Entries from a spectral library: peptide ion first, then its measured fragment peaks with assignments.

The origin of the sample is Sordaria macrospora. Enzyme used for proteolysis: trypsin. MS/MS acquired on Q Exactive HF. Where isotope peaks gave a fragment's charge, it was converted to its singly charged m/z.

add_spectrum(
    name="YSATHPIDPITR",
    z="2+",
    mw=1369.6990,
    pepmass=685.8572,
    mz=np.array([948.522,885.407,811.469,601.332,560.247,542.235,532.251,516.219,515.228,514.242,497.217,486.304,469.276,463.233,445.222,423.189,401.286,397.182,396.168,379.173,345.214,343.141,338.182,326.244,326.171,325.439,310.151,304.128,292.139,276.166,272.171,259.141,256.108,251.103,239.114,235.119,233.093,228.113,223.349,223.108,221.104,217.082,213.158,211.144,211.119,201.123,200.137,195.089,193.109,189.087,183.150,175.120,173.129,171.076,167.093,158.093,147.113,136.076,132.707,130.086,129.103,120.081,110.072,102.055]),
    intensity=np.array([6,8,71,2,11,11,17,1,2,7,4,100,2,2,2,1,1,2,2,2,1,1,5,1,2,1,4,8,1,1,2,4,4,5,9,1,7,12,2,4,4,5,2,1,2,5,1,2,1,5,4,20,8,1,1,2,2,16,1,1,8,2,52,2]),
    assignment=["y8","b8","y7","y5","b5","b5-H2O","a5","","","","","y4","y4-NH3","int(HPID)","","b4","","int(SATH)","","","","","","","int(PID)","","int(ATH)","b3-H2O","int(ATH-H2O)","y2","","y2-NH3","","b2","int(TH)","int(HP)","b2-H2O","","","a2","int(TH-H2O)","","","int(PI)","int(TH-CO)","","","","","","int(PI-CO)","y1","","","","y1-NH3","","Imm-Y","","","","","Imm-H",""]
)
Confidence in the match: confident, 99%